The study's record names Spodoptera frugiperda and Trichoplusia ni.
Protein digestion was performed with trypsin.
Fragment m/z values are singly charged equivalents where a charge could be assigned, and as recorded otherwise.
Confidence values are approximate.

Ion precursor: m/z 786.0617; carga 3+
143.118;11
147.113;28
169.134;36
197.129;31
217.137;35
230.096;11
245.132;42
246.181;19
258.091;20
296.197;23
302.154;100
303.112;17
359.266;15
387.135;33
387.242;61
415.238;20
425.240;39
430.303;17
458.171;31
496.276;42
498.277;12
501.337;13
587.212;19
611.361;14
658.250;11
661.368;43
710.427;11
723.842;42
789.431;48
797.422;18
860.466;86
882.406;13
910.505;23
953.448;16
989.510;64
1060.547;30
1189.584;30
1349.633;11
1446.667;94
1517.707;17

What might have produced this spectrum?
LMGIPVVEAPC[Carbamidomethyl]EAEAQC[Carbamidomethyl]AALVK
Confidence: 0.99
Next best: -

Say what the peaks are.
147.113 y1+, 169.134 internal-PV-CO, 197.129 internal-PV, 217.137 a2+, 230.096 internal-PC[Carbamidomethyl]-CO, 245.132 b2+, 246.181 y2+, 258.091 internal-PC[Carbamidomethyl], 296.197 internal-PVV, 302.154 b3+, 303.112 internal-C[Carbamidomethyl]AA, 359.266 y3+, 387.135 internal-PC[Carbamidomethyl]E, 387.242 a4+, 415.238 b4+, 425.240 internal-PVVE, 430.303 y4+, 458.171 internal-EAPC[Carbamidomethyl], 496.276 internal-PVVEA, 501.337 y5+, 587.212 internal-PC[Carbamidomethyl]EAE, 611.361 b6+, 658.250 internal-PC[Carbamidomethyl]EAEA, 661.368 y6+, 710.427 b7+, 723.842 y13++, 789.431 y7+, 860.466 y8+, 910.505 b9+, 989.510 y9+, 1060.547 y10+, 1189.584 y11+, 1349.633 y12+, 1446.667 y13+, 1517.707 y14+

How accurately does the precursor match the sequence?
From the calculated m/z, 786.0618, an error of -0.2 ppm follows.

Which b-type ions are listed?
b2, b3, b4, b6, b7 and b9.